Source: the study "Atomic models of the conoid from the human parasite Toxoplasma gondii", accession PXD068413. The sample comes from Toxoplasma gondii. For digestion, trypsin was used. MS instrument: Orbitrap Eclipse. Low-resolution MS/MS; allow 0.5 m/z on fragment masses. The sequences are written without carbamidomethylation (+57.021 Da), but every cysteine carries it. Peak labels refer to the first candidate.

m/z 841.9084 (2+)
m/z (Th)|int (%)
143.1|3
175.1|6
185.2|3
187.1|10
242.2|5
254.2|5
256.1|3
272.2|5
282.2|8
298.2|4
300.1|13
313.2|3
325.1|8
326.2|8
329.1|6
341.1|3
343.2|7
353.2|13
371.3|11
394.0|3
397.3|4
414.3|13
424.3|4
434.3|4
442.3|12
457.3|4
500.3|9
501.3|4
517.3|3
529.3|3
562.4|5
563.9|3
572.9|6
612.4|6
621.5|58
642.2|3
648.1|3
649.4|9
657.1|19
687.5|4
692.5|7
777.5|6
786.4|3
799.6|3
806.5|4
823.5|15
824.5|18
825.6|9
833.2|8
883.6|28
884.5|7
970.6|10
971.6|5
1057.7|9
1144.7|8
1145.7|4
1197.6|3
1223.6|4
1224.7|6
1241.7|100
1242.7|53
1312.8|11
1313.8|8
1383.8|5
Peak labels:
175.1: y1
434.3: y4
562.4: y5
649.4: y6
786.4: y7
883.6: y8
970.6: y9
1057.7: y10
529.3: y10^2+
1144.7: y11
572.9: y11^2+
1241.7: y12
621.5: y12^2+
1312.8: y13
657.1: y13^2+
1383.8: y14
692.5: y14^2+
777.5: y16^2+
187.1: b2
300.1: b3
371.3: b4
442.3: b5
1223.6: y12-H2O
1224.7: y12-NH3
282.2: b3-H2O
353.2: b4-H2O
424.3: b5-H2O
343.2: a4
414.3: a5
833.2: p-H2O^2+
884.5: y8 M+1
971.6: y9 M+1
1145.7: y11 M+1
1242.7: y12 M+1
1313.8: y13 M+1
Possible peptides:
  EGLAAPSSSPHSQGTTR (confidence 99%)
Theoretical neutral mass: 1681.8020 Da | Precursor error: +0.2 ppm | Intensity explained: 76% | Bonds covered: 14 of 16 | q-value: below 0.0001 | Protein match: non-specific serine/threonine protein kinase (CDPK6, S8EQY1) | Protein's organism: Toxoplasma gondii | Precursor neutral mass: 1681.802 Da